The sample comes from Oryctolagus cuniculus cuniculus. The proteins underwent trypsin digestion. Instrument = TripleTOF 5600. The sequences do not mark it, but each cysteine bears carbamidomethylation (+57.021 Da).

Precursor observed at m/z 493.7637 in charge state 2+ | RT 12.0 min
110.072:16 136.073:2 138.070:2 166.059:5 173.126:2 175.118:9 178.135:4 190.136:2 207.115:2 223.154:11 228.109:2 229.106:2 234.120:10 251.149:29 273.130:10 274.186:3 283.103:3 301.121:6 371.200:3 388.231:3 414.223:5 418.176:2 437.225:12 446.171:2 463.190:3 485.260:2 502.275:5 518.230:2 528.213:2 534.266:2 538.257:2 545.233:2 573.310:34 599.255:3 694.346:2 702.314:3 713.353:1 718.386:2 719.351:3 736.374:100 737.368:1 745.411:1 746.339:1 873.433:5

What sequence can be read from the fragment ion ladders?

The precursor is at m/z 493.7637, its charge is 2+, and its neutral mass is 985.513 Da.

y series (read from the C-terminus; start 19.018, water plus a proton):
y1 175.118: +156.100 = R
y2 274.186: +99.068 = V
y3 388.231: +114.045 = N
y4 502.275: +114.044 = N
y5 573.310: +71.035 = A
y6 736.374: +163.064 = Y
y7 873.433: +137.059 = H
MH+ - last y ion: 113.09 = L/I

b series, N-terminal residue first, counted from a proton (1.007):
b2 251.149: +250.142 = possibly H + L/I
b4 485.260: +234.111 = possibly A + Y, or F + S, or H + P

Calculated mass 985.509 Da; matched peptide LHYANNVR. Telling L from I takes more than these masses.

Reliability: confident
Ions assigned:
ion	m/z
H immonium	110.072
Y immonium	136.073
y1+	175.118
a2+	223.154
b4-H2O++	234.120
b2+	251.149
y2+	274.186
y3-NH3+	371.200
y3+	388.231
y7++	437.225
internal YANN	463.190
b4+	485.260
y4+	502.275
y5+	573.310
y6-NH3+	719.351
y6+	736.374
y7+	873.433